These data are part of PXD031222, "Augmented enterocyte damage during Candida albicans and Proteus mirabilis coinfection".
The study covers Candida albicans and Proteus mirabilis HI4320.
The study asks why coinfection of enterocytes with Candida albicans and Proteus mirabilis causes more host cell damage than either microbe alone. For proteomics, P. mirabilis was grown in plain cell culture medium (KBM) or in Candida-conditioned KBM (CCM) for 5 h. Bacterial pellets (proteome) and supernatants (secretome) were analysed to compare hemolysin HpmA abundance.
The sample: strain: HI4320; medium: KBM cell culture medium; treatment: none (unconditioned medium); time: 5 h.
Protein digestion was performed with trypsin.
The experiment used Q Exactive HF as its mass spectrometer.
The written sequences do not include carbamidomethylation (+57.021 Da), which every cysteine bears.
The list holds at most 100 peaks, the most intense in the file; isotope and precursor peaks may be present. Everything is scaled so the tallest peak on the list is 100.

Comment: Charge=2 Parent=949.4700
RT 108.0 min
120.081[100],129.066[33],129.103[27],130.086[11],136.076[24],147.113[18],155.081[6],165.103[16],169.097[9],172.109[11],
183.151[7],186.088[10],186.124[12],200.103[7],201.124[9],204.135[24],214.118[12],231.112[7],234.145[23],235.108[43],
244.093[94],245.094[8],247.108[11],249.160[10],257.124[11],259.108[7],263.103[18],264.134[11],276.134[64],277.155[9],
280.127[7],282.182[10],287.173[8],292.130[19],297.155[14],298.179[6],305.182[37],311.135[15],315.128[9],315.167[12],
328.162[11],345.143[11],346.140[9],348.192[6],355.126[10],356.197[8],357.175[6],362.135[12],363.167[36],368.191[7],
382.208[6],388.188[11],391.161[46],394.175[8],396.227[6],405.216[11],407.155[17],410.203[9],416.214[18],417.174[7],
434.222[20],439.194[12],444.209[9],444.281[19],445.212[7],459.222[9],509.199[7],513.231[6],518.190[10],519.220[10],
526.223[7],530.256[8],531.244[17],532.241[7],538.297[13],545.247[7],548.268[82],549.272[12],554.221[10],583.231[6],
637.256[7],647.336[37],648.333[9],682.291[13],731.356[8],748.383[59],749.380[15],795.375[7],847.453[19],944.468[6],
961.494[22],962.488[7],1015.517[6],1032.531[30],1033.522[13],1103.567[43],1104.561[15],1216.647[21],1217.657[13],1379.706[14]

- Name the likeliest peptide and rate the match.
  GADFQYLAANVTVNETGK, probability 0.99

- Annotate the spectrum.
  120.081 F immonium
244.093 b3
548.268 y5
276.134 int FQ
748.383 y7
391.161 b4
235.108 int DF-CO
1103.567 y11
305.182 y3
647.336 y6
363.167 a4
129.066 b2
1032.531 y10
129.103 y1-H2O
204.135 y2
136.076 Y immonium
961.494 y9
1216.647 y12
434.222 y4
847.453 y8
292.130 int QY
263.103 int DF
147.113 y1
416.214 y4-H2O
531.244 y5-NH3
1104.561 y11 13C
749.380 y7 13C
1379.706 y13
297.155 int NVT-H2O
1217.657 y12 13C
214.118 int NV
439.194 int FQY
186.124 y2-H2O
315.167 int NVT
549.272 y5 13C
130.086 y1-NH3
264.134 int QY-CO
405.216 int QYL
257.124 int AAN
345.143 int NET
519.220 b5
186.088 int AN
249.160 int YL-CO
554.221 int DFQY
444.209 int TVNE
201.124 int VT
277.155 int YL
530.256 y5-H2O
245.094 b3 13C
731.356 y7-NH3
287.173 y3-H2O
795.375 b7
348.192 int YLA
944.468 y9-NH3

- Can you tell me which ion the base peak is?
  You are looking at F immonium at m/z 120.081, which corresponds to the immonium ion of phenylalanine.